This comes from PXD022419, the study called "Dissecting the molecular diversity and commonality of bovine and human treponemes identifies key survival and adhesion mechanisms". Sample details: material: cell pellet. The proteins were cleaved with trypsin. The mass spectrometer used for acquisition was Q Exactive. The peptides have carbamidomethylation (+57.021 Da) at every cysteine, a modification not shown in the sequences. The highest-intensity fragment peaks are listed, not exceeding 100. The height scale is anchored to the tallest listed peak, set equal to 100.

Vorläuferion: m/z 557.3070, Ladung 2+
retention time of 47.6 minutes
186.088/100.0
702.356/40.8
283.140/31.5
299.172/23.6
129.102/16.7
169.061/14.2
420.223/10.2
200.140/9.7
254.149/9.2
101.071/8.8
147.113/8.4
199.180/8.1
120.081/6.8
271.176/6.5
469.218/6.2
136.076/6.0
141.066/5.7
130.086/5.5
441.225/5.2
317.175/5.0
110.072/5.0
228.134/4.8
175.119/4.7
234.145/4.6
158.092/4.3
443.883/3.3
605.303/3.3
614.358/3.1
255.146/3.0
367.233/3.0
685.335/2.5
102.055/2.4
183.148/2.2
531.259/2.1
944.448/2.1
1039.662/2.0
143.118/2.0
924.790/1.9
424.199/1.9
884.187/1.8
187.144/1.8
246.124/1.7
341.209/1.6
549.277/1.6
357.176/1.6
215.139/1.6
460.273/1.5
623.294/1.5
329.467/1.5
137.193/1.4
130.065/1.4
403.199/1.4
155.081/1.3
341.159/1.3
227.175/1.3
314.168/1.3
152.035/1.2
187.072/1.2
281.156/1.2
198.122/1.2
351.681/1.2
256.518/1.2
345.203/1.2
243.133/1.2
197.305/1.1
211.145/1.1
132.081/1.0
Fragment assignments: 147.113 (y1 +K) | 234.145 (y2 +S) | 420.223 (y3 +W) | 605.303 (y5 +GQ) | 702.356 (y6 +P) | 351.681 (y6^2+) | 186.088 (b2 +AN) | 299.172 (b3 +L) | 129.102 (y1-H2O) | 130.086 (y1-NH3) | 403.199 (y3-NH3) | 531.259 (y4-NH3) | 685.335 (y6-NH3) | 169.061 (b2-NH3) | 158.092 (a2) | 271.176 (a3) | 155.081 (internal-PG) | 183.148 (internal-IP-CO) | 199.180 (internal-LI-CO) | 200.140 (internal-NL-CO) | 211.145 (internal-IP) | 227.175 (internal-LI) | 228.134 (internal-NL) | 283.140 (internal-PGQ) | 469.218 (internal-PGQW) | 101.071 (imm. Q)
Top candidate: ANLIPGQWSK (99%)
Modifications: none | Chemical formula: C51H80N14O14 | Theoretical neutral mass: 1112.5978 Da | Bond coverage: 7 of 9 | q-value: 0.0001